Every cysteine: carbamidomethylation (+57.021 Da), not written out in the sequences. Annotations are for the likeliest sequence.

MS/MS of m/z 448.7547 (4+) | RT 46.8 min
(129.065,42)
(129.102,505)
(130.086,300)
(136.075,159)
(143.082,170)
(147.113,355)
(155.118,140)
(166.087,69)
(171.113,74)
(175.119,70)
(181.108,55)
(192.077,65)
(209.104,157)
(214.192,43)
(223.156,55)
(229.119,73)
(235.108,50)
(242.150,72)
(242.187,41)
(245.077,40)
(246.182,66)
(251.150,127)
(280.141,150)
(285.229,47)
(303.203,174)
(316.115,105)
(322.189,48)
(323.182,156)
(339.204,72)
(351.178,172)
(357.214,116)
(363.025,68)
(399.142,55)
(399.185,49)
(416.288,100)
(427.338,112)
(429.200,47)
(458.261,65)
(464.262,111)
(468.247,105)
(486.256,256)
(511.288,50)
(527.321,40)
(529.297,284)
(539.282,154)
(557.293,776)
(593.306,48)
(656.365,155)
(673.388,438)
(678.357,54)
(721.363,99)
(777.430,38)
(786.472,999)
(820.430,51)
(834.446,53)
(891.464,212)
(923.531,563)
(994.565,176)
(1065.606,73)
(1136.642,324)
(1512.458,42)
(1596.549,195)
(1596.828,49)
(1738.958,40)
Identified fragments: 147.113 y1+ +K | 246.182 y2+ +V | 303.203 y3+ +G | 416.288 y4+ +L | 673.388 y6+ +EQ | 786.472 y7+ +L | 923.531 y8+ +H | 994.565 y9+ +A | 1065.606 y10+ +A | 1136.642 y11+ +A | 242.187 b2+ +KL | 357.214 b3+ +D | 486.256 b4+ +E | 557.293 b5+ +A | 656.365 b6+ +V | 129.102 y1-H2O+ | 130.086 y1-NH3+ | 527.321 y5-NH3+ | 339.204 b3-H2O+ | 468.247 b4-H2O+ | 539.282 b5-H2O+ | 214.192 a2+ | 458.261 a4+ | 529.297 a5+ | 143.082 internal AA | 171.113 internal AV | 181.108 internal AH-CO | 209.104 internal AH | 223.156 internal HL-CO | 229.119 internal LD | 242.150 internal QL | 245.077 internal DE | 251.150 internal HL | 280.141 internal AAH | 316.115 internal DEA | 322.189 internal AHL | 351.178 internal AAAH | 429.200 internal LDEA
Possible identities:
* KLDEAVAAAHLEQLGVK [99%]
Monoisotopic mass: 1790.9890 Da
Intensity explained: 78%
Bonds covered: 14 of 16
Measured neutral mass: 1790.990 Da
Residues the ladder does not order: K1-L2, E12-Q13

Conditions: This sample is of Schistosoma mansoni origin. Sample details: material: esophageal fragment; time: adult, 45 days after mouse infection. The peptides result from digestion with trypsin.